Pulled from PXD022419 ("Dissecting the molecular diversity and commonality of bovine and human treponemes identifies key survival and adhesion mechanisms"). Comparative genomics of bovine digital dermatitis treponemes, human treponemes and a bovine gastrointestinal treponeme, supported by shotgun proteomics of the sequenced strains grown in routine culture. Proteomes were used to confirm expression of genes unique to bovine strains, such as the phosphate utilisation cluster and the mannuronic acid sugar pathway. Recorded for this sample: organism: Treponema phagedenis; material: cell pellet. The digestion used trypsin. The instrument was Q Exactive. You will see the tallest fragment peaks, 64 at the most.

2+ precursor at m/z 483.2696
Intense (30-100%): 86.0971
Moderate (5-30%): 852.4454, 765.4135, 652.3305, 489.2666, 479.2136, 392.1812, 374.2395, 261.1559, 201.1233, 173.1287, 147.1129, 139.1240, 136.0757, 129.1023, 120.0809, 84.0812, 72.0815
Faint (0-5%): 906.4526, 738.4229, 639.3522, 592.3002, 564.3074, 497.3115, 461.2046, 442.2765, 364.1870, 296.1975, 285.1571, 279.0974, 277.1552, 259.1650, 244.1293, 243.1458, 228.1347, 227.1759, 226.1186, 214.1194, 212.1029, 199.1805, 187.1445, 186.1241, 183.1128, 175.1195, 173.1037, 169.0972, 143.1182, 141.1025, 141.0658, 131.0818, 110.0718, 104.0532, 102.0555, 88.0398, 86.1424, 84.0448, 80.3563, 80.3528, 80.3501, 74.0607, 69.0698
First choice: ISLYDINK
How sure: 99%
Competing matches: n/a
Chemical formula: C44H72N10O14
Monoisotopic mass: 964.5229 Da
Error: +1.8 ppm
Intensity explained: 74%
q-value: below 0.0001
Ions assigned: 147.1129 (y1 +K) | 261.1559 (y2 +N) | 374.2395 (y3 +I) | 489.2666 (y4 +D) | 652.3305 (y5 +Y) | 765.4135 (y6 +L) | 852.4454 (y7 +S) | 201.1233 (b2 +IS) | 592.3002 (b5 +LYD) | 129.1023 (y1-H2O) | 243.1458 (y2-H2O) | 244.1293 (y2-NH3) | 183.1128 (b2-H2O) | 296.1975 (b3-H2O) | 173.1287 (a2) | 228.1347 (IN internal) | 277.1552 (LY internal) | 279.0974 (YD internal) | 364.1870 (SLY internal) | 392.1812 (LYD internal) | 479.2136 (SLYD internal) | 84.0812 (immonium K-NH3) | 86.0971 (immonium L/I) | 88.0398 (immonium D) | 136.0757 (immonium Y)